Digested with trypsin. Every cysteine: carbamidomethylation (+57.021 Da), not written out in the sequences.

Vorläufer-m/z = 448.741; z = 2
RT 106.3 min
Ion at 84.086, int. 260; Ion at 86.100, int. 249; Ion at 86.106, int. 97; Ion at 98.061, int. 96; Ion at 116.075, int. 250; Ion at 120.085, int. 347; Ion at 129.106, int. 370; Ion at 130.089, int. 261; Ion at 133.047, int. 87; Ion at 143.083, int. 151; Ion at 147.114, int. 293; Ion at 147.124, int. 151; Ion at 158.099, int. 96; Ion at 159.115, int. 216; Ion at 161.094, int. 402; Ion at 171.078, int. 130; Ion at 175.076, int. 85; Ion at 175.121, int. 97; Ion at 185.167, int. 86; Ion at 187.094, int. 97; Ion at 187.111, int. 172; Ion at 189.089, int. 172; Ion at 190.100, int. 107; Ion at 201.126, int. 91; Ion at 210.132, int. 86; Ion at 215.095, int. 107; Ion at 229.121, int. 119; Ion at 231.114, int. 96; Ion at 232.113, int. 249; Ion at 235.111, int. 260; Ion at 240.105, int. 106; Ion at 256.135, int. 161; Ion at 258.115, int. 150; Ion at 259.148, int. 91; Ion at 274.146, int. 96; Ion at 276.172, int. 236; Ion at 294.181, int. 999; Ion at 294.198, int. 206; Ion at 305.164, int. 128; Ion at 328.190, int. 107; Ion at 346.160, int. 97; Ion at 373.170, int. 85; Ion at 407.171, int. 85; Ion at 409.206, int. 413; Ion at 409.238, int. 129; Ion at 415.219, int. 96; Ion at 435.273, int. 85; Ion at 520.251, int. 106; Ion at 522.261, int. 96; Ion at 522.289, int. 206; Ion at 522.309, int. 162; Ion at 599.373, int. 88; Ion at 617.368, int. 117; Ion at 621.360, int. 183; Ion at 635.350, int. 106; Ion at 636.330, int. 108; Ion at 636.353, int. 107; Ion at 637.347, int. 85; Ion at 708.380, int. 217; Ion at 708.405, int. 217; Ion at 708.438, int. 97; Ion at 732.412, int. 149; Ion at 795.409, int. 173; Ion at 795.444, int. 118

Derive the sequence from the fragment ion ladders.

Precursor neutral mass is 895.467 Da (m/z 448.741, charge state 2+).

y ladder, read from the C-terminal end, beginning with water plus a proton (19.018):
y1 147.114: +128.096 = K
y2 294.181: +147.067 = F
y3 409.206: +115.025 = D
y4 522.289: +113.083 = L/I
y5 621.360: +99.071 = V
y6 708.405: +87.045 = S
Last y ion to MH+: 188.07 = a mass that would fit G + M, or S + T

Reading, N- to C-terminus: [gap 188.07]SVLDFK (unresolved stretches are given as masses). L = Leu or Ile.

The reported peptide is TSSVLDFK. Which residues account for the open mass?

Gap 188.07 -> TS (188.080)
Peptide mass: 895.465 Da (calculated).

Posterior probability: 99%
What each peak is: 147.11: y1 | 161.09: a2 | 171.08: b2-H2O | 189.09: b2 | 276.17: y2-H2O | 294.18: y2 | 409.21: y3 | 415.22: internal SVLD | 522.29: y4 | 621.36: y5 | 708.41: y6 | 795.41: y7